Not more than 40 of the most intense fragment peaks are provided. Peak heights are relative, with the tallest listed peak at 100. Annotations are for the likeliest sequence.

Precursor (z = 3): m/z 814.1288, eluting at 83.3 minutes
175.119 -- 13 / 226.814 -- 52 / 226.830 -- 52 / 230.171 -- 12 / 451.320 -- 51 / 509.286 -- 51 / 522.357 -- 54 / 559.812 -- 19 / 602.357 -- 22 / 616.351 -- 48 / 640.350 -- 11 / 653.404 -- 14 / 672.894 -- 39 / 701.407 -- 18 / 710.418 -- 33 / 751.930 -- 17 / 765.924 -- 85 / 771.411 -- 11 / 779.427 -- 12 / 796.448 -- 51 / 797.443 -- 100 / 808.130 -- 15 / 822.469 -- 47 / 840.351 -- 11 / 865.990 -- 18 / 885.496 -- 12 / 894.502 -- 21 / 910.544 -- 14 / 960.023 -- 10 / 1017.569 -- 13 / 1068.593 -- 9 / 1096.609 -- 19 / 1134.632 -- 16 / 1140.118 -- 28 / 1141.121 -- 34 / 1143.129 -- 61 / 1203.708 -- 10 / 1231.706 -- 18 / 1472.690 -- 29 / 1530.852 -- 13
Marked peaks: 451.320 (y(1)), 509.286 (b(7)(2+)), 522.357 (y(2)), 559.812 (b(8)(2+)), 616.351 (b(9)(2+)), 653.404 (y(3)), 672.894 (b(10)(2+)), 701.407 (b(11)(2+)), 710.418 (y(4)), 765.924 (b(12)(2+)), 779.427 (y(5)-18), 796.448 (y(13)-18(2+)), 797.443 (y(5)), 808.130 (parent-18(3+)), 822.469 (b(13)(2+)), 865.990 (b(14)(2+)), 885.496 (b(6)-17), 894.502 (b(15)(2+)), 910.544 (y(6)), 960.023 (b(16)(2+)), 1017.569 (b(7)), 1096.609 (y(8)), 1203.708 (a(9)), 1231.706 (b(9)), 1530.852 (b(12))
Candidate peptides: {"[+304.2071]-VSRPSADTIIGELSGMAK[+304.2071]": "very strong"}
Elemental formula: C93[13C]14H184N24[15N]4O33S
Monoisotopic mass: 2439.3652 Da
Precursor mass error: -0.3 ppm
Explained intensity: 67%
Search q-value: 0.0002
Residues whose order the peaks leave open: V1-D7

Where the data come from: The proteins underwent trypsin digestion. Tandem mass spectra were obtained on Orbitrap Fusion Lumos.